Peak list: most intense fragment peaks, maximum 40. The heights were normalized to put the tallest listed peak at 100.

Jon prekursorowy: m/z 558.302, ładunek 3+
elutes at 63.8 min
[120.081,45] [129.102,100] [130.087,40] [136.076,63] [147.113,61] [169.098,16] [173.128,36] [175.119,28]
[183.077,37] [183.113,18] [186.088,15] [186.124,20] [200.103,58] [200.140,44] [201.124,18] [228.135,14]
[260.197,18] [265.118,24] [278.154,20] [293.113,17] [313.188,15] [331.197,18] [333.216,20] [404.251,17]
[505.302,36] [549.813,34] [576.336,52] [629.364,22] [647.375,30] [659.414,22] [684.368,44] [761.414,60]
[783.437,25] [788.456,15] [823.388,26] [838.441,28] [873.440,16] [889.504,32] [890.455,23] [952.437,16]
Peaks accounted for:
mz,ion
147.113,y1
333.216,y3
404.251,y4
505.302,y5
576.336,y6
647.375,y7
761.414,y8
890.455,y9
200.103,b2
313.188,b3
684.368,b6
783.437,b7
129.102,y1-H2O
130.087,y1-NH3
629.364,y7-H2O
873.440,y9-NH3
183.077,b2-NH3
186.088,NA internal
Sequence: AQLKENVENAATASVK (near certain)
PTMs: none
Theoretical neutral mass: 1671.8792 Da
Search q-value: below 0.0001
Stretches of unproven order: A1-Q2, K4-N6, S14-V15

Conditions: The material is from Arabidopsis thaliana. The study asks which proteins are near the Arabidopsis FRIENDLY (FMT) protein during translation, using TurboID proximity labelling. Seedlings expressing Turbo-FMT or the Turbo-YFP control were labelled with biotin, with or without prior cycloheximide to block translation. Biotinylated proteins were purified and identified by LC-MS/MS. Sample details: material: seedlings; time: 8 days growth, 6 h biotin labelling; medium: liquid medium; extract: streptavidin-purified biotinylated proteins, on-bead trypsin digest. Cleaved with trypsin. Acquired on Q Exactive Plus.